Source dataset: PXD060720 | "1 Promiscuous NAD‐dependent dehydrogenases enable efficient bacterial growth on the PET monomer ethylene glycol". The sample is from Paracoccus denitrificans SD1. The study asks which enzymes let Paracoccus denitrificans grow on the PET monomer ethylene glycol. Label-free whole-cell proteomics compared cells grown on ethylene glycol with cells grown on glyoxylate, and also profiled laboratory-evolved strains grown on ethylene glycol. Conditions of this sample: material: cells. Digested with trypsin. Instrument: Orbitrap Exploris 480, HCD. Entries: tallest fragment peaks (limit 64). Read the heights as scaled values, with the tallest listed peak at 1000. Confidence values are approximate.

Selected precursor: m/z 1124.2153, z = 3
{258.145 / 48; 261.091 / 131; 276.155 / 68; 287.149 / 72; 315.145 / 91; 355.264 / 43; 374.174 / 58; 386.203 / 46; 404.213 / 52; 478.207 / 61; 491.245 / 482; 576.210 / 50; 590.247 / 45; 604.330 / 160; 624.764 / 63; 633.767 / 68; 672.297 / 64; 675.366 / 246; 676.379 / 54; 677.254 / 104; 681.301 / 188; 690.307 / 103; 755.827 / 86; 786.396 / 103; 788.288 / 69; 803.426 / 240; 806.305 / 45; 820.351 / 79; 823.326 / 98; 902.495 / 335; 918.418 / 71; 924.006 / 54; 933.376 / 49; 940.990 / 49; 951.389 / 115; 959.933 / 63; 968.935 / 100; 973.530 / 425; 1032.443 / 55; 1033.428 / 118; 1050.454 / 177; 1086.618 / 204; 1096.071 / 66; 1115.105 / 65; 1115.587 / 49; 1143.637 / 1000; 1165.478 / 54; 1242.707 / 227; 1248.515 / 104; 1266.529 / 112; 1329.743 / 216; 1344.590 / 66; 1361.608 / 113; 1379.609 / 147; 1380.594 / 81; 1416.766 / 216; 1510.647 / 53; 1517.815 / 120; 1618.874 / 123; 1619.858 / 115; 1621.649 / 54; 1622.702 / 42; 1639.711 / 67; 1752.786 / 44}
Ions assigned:
- y2-H2O, 258.145
- internal ME, 261.091
- y2, 276.155
- a2, 287.149
- b2, 315.145
- internal IME, 374.174
- y3-H2O, 386.203
- y3, 404.213
- b3, 478.207
- y4, 491.245
- b4-NH3, 576.210
- y5, 604.330
- y6, 675.366
- b5-NH3, 677.254
- y7-NH3, 786.396
- y7, 803.426
- b6-NH3, 806.305
- b6, 823.326
- y8, 902.495
- b7-H2O, 933.376
- b7, 951.389
- y9, 973.530
- b8-H2O, 1032.443
- b8-NH3, 1033.428
- b8, 1050.454
- y10, 1086.618
- y11, 1143.637
- b9, 1165.478
- y12, 1242.707
- b10-H2O, 1248.515
- b10, 1266.529
- y13, 1329.743
- b11-H2O, 1361.608
- b11, 1379.609
- y14, 1416.766
- b12, 1510.647
- y15, 1517.815
- y16, 1618.874
- b13, 1639.711
- b14, 1752.786
Likeliest peptide: QWYDTEQVDTIMELTTSSVGLAVQALSQEK
Estimated probability: 99%
Modified residues: none
Formula: C146H232N36O53S
Theoretical neutral mass: 3369.6286 Da
Taxon: Paracoccus denitrificans
Observed mass: 3369.624 Da
Order not fixed by the main ion series: Q1-W2, D4-E6, E29-K30